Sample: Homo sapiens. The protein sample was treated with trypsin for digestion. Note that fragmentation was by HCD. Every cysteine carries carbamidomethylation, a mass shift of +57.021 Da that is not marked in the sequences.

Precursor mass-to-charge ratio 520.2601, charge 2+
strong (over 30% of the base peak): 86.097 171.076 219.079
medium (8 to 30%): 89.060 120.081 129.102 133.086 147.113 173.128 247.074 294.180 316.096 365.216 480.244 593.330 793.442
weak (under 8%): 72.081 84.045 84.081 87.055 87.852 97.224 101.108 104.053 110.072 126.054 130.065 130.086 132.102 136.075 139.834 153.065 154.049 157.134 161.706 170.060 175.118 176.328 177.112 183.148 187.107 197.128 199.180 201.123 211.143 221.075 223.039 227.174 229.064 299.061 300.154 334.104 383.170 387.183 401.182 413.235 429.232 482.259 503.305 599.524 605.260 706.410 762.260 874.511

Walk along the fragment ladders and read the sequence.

Precursor (2+) at m/z 520.2601: neutral mass 1038.506 Da.

y ladder, read from the C-terminal end, beginning with water plus a proton (19.018):
y1 147.113: +128.095 = K
y2 294.180: +147.067 = F
y3 365.216: +71.036 = A
y4 480.244: +115.028 = D
y5 593.330: +113.086 = L/I
y6 706.410: +113.080 = L/I
y7 793.442: +87.032 = S
Last y ion to whole peptide (MH+): 246.07 = a mass that would fit D + M

For the b series, read from the N-terminus and start from a proton (1.007):
b2 247.074: +246.067 = a mass that would fit D + M
b3 334.104: +87.030 = S

From these steps alone: [246.067 Da]SLLDAFK. Any L could be I.

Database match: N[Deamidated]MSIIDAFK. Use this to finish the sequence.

- N[Deamidated]M: calculated 246.067, observed 246.067
The whole peptide comes to 1038.506 Da, against 1038.506 measured.

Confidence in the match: secure, 99%
Fragment matches: imm. K-17 = 84.081, imm. L/I = 86.097, imm. K = 101.108, imm. M = 104.053, imm. F = 120.081, y1-18 = 129.102, y1-17 = 130.086, y1 = 147.113, SI-28 internal = 173.128, II-28 internal = 199.180, SI internal = 201.123, a2 = 219.079, II internal = 227.174, b2-18 = 229.064, b2 = 247.074, y2 = 294.180, IDA internal = 300.154, b3-18 = 316.096, b3 = 334.104, y3 = 365.216, IIDA internal = 413.235, SIID internal = 429.232, y4 = 480.244, y5 = 593.330, y6 = 706.410, y7 = 793.442